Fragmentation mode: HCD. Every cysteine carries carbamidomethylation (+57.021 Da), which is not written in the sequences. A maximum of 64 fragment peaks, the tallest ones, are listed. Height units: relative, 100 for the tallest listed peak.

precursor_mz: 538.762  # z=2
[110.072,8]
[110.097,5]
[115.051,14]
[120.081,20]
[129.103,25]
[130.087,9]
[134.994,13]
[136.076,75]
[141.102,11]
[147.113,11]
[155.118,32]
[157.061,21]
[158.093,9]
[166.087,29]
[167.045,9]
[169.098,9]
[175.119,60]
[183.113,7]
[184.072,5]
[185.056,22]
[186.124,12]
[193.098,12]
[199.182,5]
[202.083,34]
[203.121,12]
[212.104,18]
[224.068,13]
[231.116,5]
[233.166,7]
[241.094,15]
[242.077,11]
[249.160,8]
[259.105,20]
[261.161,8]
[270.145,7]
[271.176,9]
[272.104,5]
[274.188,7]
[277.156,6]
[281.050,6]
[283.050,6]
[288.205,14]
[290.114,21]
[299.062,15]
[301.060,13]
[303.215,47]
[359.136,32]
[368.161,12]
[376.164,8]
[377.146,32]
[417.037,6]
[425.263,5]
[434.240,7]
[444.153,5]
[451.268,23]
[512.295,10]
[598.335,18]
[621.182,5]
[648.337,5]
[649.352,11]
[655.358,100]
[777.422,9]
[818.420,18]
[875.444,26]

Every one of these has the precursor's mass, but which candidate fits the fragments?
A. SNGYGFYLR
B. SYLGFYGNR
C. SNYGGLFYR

A
For the b and y ions, the match counts are 9 for A, 1 for B and 5 for C.

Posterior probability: 99%
Fragment ions: imm F (120.081) | imm Y (136.076) | y1-NH3+ (158.093) | y1+ (175.119) | b2-H2O+ (184.072) | b2-NH3+ (185.056) | b2+ (202.083) | b3-H2O+ (241.094) | b3-NH3+ (242.077) | internal YL-CO (249.160) | b3+ (259.105) | y2-NH3+ (271.176) | internal YL (277.156) | y2+ (288.205) | internal YGF (368.161) | y3-NH3+ (434.240) | y3+ (451.268) | y4+ (598.335) | y5+ (655.358) | y6+ (818.420) | y7+ (875.444)